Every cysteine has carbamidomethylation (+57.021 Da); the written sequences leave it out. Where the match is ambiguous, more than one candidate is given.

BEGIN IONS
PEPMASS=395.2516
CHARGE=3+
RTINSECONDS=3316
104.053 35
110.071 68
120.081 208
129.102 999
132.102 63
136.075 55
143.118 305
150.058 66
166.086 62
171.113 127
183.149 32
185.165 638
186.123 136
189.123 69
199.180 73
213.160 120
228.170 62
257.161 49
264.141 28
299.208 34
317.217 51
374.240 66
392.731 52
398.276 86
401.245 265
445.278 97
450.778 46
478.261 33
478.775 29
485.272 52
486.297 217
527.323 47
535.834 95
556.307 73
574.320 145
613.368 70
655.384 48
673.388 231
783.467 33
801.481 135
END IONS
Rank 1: LVAVKVEAGKGL (prob. 0.99)
Monoisotopic mass: 1182.7336 Da
Mass error: -0.5 ppm
Backbone bonds with an ion: 11 of 11
Precursor neutral mass: 1182.733 Da
Fragment assignments: y1 at 132.102, y2 at 189.123, y3 at 317.217, y4 at 374.240, y5 at 445.278, y6 at 574.320, y7 at 673.388, y8 at 801.481, y8^2 at 401.245, y9^2 at 450.778, y10^2 at 486.297, y11^2 at 535.834, b2 at 213.160, y2-18 at 171.113, y3-18 at 299.208, y6-18 at 556.307, y7-18 at 655.384, y8-18 at 783.467, y8-17^2 at 392.731, y11-17^2 at 527.323, a2 at 185.165, GK internal at 186.123, VK internal at 228.170, AGK internal at 257.161, VAVK internal at 398.276

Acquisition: The material is from Homo sapiens. The protease used was chymotrypsin. The peptide ions were fragmented by HCD; the mass spectrometer was Q Exactive Plus.